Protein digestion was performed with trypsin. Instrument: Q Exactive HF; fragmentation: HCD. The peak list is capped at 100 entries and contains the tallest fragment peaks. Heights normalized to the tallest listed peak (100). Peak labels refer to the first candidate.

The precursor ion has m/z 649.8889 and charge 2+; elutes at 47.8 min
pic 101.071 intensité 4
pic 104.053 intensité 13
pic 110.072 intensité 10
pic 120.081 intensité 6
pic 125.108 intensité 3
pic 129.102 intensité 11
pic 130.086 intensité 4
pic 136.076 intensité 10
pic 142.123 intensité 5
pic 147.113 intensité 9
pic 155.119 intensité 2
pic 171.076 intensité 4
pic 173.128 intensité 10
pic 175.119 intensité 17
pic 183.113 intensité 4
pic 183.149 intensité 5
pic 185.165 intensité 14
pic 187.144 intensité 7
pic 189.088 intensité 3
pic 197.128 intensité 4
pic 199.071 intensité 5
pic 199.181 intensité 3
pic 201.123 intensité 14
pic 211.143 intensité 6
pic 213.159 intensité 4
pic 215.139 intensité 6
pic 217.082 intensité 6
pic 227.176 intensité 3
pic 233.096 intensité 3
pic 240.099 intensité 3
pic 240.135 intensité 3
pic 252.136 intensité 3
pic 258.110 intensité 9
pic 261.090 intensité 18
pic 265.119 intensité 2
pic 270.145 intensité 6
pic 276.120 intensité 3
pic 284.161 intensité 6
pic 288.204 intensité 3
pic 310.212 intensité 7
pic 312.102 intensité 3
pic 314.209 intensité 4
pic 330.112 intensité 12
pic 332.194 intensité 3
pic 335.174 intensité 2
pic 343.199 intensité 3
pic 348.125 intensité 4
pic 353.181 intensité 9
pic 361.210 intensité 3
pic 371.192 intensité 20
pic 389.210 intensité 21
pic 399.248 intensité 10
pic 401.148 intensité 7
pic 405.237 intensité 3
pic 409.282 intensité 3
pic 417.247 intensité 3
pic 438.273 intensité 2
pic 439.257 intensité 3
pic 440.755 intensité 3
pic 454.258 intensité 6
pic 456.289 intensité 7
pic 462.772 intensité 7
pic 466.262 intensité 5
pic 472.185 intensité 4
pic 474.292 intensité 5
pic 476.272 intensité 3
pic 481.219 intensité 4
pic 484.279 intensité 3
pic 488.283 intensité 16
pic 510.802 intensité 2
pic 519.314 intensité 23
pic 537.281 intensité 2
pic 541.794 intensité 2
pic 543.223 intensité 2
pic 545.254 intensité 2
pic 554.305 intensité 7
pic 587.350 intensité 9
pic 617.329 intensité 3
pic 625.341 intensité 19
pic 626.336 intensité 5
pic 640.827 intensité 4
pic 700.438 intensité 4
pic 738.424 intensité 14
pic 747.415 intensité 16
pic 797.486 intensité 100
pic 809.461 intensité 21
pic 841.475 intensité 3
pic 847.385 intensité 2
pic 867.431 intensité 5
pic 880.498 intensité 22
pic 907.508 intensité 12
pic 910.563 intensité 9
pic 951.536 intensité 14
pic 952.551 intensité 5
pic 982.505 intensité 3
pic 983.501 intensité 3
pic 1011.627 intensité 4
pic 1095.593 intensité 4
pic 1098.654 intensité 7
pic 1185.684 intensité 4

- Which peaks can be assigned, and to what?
  147.113	y1
332.194	y3
488.283	y5
587.350	y6
700.438	y7
797.486	y8
399.248	y8++
1011.627	y10
1098.654	y11
1185.684	y12
201.123	b2
910.563	b9
129.102	y1-H2O
130.086	y1-NH3
183.113	b2-H2O
270.145	b3-H2O
371.192	b4-H2O
484.279	b5-H2O
173.128	a2
258.110	int(SST-H2O)
276.120	int(SST)
310.212	int(PLV)
409.282	int(PLVV)
101.071	Imm-Q

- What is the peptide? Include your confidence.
  - LSSTLPLVVGGQK | confident